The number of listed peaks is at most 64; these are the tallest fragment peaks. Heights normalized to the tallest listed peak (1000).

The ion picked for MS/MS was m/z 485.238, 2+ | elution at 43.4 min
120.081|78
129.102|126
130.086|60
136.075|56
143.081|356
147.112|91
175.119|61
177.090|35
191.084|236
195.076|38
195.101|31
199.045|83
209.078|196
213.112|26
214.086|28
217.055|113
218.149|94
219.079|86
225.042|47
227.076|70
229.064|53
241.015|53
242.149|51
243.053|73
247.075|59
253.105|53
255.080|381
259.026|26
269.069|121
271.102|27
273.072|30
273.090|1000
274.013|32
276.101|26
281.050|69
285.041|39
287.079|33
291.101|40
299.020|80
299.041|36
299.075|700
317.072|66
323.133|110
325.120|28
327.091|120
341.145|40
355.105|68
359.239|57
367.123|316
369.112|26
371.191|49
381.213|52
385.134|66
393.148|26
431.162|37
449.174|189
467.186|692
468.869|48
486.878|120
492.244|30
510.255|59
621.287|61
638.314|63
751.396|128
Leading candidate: SMLQEYAK [0.90]
Molecular formula: C42H68N10O14S; Monoisotopic mass: 968.4637 Da; Bond coverage: 6 of 7
What each peak is:
m/z 191.08: a2
m/z 751.40: y6
m/z 129.10: y1-H2O
m/z 218.15: y2
m/z 147.11: y1
m/z 219.08: b2
m/z 638.31: y5
m/z 621.29: y5-NH3
m/z 130.09: y1-NH3
m/z 510.26: y4
m/z 136.08: imm(Y)
m/z 381.21: y3
m/z 492.24: y4-H2O

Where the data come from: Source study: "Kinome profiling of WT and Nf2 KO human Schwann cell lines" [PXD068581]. The sample comes from Homo sapiens. Sample details: strain: hTERT ipn02.3 2lambda Schwann cell line; material: cultured Schwann cells; genotype: NF2 knockout; clone: NF2 knockout clone 3; medium: DMEM with 10% fetal bovine serum; extract: multiplexed kinase inhibitor bead (MIB) enrichment. The protein sample was treated with trypsin for digestion. Which instrument and fragmentation? Q Exactive HF and HCD.